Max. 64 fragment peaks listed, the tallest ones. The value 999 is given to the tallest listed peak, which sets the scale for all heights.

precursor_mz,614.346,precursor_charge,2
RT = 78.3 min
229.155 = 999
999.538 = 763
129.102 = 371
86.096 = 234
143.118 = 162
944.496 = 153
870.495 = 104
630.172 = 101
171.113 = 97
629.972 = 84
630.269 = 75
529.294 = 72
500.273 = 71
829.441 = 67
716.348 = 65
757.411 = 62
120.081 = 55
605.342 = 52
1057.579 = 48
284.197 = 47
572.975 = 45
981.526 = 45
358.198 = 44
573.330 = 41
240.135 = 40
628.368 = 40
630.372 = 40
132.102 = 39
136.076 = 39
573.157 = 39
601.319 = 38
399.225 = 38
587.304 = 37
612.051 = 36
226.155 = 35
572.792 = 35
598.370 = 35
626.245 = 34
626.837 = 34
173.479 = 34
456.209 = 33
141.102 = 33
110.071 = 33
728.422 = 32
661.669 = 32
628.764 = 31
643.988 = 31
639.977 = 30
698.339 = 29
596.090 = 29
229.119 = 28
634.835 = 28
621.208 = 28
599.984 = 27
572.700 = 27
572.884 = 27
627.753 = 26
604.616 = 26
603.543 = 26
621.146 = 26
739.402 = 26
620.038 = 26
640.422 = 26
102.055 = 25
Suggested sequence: GLIDTKELEPL
Confidence: secure, 99%
Runners-up: -
Modified residues: none | Intensity explained: 62% | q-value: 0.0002 | Taxon: Homo sapiens | Observed mass: 1226.677 Da | Residues the ladder does not order: G1-L2
Identified fragments:
  132.102 y1
  229.155 y2
  358.198 y3
  728.422 y6
  944.496 y8
  1057.579 y9
  529.294 y9++
  171.113 b2
  284.197 b3
  399.225 b4
  500.273 b5
  628.368 b6
  757.411 b7
  870.495 b8
  999.538 b9
  739.402 b7-H2O
  981.526 b9-H2O
  143.118 a2
  605.342 parent-H2O++
  229.119 internal-ID
  86.096 Imm-L/I
  102.055 Imm-E

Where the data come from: Sample organism: Homo sapiens. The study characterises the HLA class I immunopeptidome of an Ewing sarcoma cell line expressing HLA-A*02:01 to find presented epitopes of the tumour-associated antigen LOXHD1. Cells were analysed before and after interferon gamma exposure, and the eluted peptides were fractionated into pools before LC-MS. Sample details: run type: fraction series; strain: SK-N-MC expressing HLA-A*02:01; material: cells; health: Ewing sarcoma; treatment: interferon gamma; dose: 100 IU/mL; time: 24 h; extract: HLA class I peptides (bb7.2 immunoprecipitation); fraction: 5. No protease digestion was performed before the peptides were measured. The peptide ions were fragmented by HCD; the mass spectrometer was Orbitrap Fusion.